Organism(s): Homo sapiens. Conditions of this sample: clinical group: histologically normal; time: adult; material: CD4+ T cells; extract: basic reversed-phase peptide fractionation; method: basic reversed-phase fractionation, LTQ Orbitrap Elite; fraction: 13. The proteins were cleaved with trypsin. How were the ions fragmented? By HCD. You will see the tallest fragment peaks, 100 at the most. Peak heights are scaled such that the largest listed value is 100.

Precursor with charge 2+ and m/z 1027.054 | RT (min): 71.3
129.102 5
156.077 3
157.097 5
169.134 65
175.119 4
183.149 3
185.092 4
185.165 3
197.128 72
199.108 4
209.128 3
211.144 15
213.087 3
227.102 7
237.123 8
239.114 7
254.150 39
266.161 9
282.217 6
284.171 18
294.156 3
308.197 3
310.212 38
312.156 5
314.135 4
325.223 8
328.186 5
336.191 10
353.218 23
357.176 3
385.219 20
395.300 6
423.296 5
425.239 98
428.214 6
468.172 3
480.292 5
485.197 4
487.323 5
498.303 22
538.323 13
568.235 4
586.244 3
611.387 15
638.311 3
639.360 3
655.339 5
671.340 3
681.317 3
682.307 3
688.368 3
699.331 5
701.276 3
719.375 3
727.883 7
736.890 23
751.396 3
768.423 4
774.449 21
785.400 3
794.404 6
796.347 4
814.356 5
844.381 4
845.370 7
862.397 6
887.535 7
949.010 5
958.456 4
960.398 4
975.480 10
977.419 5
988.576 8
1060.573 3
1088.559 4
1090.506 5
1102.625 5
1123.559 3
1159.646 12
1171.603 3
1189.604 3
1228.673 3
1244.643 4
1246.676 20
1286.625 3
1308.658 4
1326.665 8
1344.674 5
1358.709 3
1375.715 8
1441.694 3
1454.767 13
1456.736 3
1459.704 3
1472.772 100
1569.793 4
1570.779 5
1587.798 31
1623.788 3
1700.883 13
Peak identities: 284.17 y2 +HK, 385.22 y3 +T, 498.30 y4 +L, 611.39 y5 +I, 774.45 y6 +Y, 887.54 y7 +L, 988.58 y8 +T, 1102.63 y9 +N, 1159.65 y10 +G, 1246.68 y11 +S, 1375.72 y12 +E, 688.37 y12(2+), 1472.77 y13 +P, 736.89 y13(2+), 1587.80 y14 +D, 794.40 y14(2+), 1700.88 y15 +I, 949.01 y17(2+) +PV, 157.10 b1 +[+43.0058]-L, 254.15 b2 +P, 353.22 b3 +V, 266.16 y2-H2O, 480.29 y4-H2O, 1228.67 y11-H2O, 1454.77 y13-H2O, 727.88 y13-H2O(2+), 1569.79 y14-H2O, 1570.78 y14-NH3, 785.40 y14-H2O(2+), 129.10 a1, 325.22 a3, 169.13 int. PV-CO, 185.09 int. DP-CO, 197.13 int. PV, 199.11 int. PE-CO, 213.09 int. DP, 227.10 int. PE, 239.11 int. TH, 310.21 int. PVI, 314.14 int. PES, 328.19 int. VID, 425.24 int. PVID, 485.20 int. PESGN, 586.24 int. PESGNT
Sequence: [+43.0058]-LPVIDPESGNTLYILTHK
Chance of being right: 99%
Alternatives: none
Modified residues: carbamylation on the N-terminus | Calculated monoisotopic mass: 2052.0892 Da | Backbone bonds with an ion: 16 of 17 | From protein: 5'-AMP-activated protein kinase subunit gamma-1 (PRKAG1, P54619) | Location: 153-170 | Neutral mass: 2052.093 Da | Residues whose order the peaks leave open: H17-K18